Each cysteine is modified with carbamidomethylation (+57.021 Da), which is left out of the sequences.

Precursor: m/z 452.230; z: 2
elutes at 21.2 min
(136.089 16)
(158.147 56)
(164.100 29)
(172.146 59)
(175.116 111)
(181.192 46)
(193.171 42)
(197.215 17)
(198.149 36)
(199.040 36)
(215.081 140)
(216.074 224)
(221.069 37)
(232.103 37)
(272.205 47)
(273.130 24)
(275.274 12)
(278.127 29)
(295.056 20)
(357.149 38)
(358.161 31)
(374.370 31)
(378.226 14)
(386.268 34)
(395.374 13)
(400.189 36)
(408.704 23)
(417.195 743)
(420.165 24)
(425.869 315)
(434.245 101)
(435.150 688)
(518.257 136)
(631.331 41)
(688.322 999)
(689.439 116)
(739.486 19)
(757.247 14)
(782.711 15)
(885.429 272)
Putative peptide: SQGINEGAK
How sure: moderate, 70%
Alternatives: none
Fragment assignments:
518.257,y5
631.331,y6
400.189,y8-17(2+)
273.130,b3
408.704,y8(2+)

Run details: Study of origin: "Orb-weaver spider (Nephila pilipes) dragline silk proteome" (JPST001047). The sample was obtained from Nephila pilipes. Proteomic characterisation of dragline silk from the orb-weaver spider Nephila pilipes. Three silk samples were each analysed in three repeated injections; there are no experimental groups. Proteolytic enzyme: trypsin. Data were collected on LTQ Orbitrap.